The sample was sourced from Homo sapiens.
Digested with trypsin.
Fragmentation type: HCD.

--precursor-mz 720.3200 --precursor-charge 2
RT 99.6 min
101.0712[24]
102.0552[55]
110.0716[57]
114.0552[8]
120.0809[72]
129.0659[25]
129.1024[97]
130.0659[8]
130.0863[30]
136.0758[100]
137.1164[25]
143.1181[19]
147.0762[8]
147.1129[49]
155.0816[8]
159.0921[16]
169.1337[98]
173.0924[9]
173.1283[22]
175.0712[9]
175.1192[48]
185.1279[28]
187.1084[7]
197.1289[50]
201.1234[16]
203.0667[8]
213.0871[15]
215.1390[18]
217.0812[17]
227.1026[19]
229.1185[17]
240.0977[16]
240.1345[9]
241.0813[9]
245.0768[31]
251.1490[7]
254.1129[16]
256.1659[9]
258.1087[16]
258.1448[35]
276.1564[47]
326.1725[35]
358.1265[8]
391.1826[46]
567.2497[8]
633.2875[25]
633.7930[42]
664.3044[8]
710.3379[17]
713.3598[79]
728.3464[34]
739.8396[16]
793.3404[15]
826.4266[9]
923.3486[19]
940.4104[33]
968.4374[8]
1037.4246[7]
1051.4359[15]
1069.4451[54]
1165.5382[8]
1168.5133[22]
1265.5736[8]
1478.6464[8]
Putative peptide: SSPVEFEC[+57.0215]IN[+0.9840]EK
Est. probability: 0.99
PTMs: carbamidomethylation on C8 and deamidation on N10; Calculated monoisotopic mass: 1438.6286 Da; Precursor mass error: -2.2 ppm; Species: Homo sapiens; Measured neutral mass: 1438.625 Da; Stretches of unproven order: C8-I9
Labelled peaks:
147.1129	y_1
276.1564	y_2
391.1826	y_3
664.3044	y_5
793.3404	y_6
940.4104	y_7
1069.4451	y_8
1168.5133	y_9
1265.5736	y_10
633.2875	y_10(2+)
175.0712	b_2
129.1024	y_1-H2O
130.0863	y_1-NH3
258.1448	y_2-H2O
1051.4359	y_8-H2O
254.1129	b_3-H2O
147.0762	a_2
326.1725	int(PVE)
102.0552	Imm-E
120.0809	Imm-F